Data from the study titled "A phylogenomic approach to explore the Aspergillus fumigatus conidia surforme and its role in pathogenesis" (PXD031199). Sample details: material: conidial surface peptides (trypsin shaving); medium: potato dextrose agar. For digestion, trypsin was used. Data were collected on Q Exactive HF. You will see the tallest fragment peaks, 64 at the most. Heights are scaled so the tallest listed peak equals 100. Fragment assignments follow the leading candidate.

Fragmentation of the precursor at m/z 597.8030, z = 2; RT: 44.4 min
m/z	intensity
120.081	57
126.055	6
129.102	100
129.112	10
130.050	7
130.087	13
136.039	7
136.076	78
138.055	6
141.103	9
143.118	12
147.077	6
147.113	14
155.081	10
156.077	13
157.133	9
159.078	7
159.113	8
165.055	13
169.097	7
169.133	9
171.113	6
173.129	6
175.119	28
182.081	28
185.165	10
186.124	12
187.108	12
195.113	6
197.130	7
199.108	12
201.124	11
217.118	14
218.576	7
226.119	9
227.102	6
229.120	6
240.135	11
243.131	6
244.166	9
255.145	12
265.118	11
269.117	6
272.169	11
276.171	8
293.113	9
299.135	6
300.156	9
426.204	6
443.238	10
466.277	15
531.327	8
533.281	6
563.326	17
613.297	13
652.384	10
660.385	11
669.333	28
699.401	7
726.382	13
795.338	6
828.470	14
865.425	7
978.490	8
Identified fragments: 182.08: y(1) +Y, 269.12: y(2) +S, 669.33: y(6), 186.12: b(2) +KG, 613.30: b(6), 726.38: b(7) +I, 169.10: b(2)-NH3, 299.14: internal PNS, 136.08: immonium Y
Possible sequences: {"KGEPNSIISSY": "very high, 99%"}
Chemical formula: C52H83N13O19
Theoretical neutral mass: 1193.5928 Da
Share of listed intensity explained: 22%
Bond coverage: 6 of 10